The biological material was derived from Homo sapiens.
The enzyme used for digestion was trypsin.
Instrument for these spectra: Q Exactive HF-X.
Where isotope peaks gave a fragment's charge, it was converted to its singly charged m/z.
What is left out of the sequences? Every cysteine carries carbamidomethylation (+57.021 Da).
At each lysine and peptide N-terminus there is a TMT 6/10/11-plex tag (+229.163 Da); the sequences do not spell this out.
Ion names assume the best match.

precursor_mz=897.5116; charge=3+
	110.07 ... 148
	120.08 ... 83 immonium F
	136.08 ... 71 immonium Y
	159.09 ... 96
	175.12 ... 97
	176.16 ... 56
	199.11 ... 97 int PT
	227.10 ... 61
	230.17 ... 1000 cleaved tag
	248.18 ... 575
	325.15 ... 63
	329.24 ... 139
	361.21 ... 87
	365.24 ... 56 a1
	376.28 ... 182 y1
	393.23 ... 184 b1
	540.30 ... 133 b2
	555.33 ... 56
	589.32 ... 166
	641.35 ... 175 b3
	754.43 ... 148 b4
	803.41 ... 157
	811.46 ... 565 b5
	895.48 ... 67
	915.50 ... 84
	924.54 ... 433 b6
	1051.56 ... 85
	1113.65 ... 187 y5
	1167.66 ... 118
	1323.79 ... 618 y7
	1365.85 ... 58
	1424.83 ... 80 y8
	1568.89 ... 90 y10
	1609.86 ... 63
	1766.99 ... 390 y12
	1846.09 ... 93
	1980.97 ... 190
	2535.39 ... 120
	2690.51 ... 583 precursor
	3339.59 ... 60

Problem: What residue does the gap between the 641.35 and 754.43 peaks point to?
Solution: The gap amounts to 113.08; the matching residue is leucine or isoleucine (L/I) at residue mass 113.08.

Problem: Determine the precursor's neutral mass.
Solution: 2689.513 Da, where the mass equals 3 times (m/z − 1.00728).

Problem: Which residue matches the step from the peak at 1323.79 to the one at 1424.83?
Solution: gap=101.04; residue=threonine (T); residue mass=101.05

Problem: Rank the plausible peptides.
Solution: YFTLGLPTGSTPLGCYKK [0.99]

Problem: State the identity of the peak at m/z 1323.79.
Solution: m/z 1323.79 is identified as y7, representing the last 7 residues (PLGCYKK), charge 1+.

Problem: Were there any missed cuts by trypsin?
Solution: 1 (after K17).

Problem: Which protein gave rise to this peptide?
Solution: Glucosamine-6-phosphate deaminase 1 (GNPDA1, P46926), residues 34 to 51; number of other genes with the same peptide: 1.